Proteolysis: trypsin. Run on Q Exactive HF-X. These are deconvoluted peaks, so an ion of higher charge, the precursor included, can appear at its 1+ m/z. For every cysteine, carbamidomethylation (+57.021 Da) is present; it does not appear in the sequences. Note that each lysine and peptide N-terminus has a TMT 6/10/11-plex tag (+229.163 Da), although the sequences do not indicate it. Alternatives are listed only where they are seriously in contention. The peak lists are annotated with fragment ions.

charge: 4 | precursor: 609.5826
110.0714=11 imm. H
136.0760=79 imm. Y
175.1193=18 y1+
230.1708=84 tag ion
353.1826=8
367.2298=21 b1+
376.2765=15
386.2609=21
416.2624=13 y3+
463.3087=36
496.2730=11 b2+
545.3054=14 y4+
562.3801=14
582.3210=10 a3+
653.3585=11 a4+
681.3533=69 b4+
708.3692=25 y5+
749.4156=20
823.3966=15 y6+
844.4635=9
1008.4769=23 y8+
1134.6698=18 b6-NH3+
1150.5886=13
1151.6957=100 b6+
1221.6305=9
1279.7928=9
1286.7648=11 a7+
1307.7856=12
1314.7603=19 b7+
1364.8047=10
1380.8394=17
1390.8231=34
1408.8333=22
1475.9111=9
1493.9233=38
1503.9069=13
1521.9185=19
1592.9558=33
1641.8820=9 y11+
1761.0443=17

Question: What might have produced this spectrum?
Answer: HENAIKYLGQDYEQLR
Posterior probability: 99%

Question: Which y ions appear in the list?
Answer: y1, y3, y4, y5, y6, y8 and y11.

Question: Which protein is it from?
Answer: Calpain-1 catalytic subunit (CAPN1, P07384), residues 31 to 46.

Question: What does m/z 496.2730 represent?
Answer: At m/z 496.2730: b2+, corresponding to the first 2 residues (HE), charge 1+.